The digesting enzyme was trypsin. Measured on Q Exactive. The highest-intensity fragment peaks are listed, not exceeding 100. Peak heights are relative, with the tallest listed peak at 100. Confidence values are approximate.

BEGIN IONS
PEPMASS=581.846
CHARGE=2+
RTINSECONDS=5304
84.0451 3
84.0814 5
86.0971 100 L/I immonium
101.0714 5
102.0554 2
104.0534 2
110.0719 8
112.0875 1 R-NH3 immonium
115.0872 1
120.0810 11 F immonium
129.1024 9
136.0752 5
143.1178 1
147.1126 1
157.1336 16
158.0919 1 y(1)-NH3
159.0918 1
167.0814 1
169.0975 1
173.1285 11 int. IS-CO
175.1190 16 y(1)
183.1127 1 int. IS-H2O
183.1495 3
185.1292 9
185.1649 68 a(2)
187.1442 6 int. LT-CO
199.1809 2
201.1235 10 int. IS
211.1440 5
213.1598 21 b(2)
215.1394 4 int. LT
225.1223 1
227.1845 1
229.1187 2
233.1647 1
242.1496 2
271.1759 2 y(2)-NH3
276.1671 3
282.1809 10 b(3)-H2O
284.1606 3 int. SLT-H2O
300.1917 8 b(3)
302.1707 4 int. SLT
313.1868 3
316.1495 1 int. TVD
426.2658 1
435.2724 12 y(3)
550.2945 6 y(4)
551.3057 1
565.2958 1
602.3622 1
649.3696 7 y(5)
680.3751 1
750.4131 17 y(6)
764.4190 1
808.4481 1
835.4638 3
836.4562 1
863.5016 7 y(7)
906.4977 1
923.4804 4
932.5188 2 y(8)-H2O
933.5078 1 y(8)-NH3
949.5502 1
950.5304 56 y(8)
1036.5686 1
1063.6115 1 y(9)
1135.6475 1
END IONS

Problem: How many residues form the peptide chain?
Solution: Peptide length = 10 residues.

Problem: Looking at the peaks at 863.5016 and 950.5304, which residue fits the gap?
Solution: The gap amounts to 87.0288; the matching residue is serine (S) at residue mass 87.0320.

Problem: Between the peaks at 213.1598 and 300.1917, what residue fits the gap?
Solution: With a residue mass of 87.0320, serine (S) matches the gap of 87.0319.

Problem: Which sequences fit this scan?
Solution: VISLTVDFLR
Match confidence: 99%
Not ruled out: none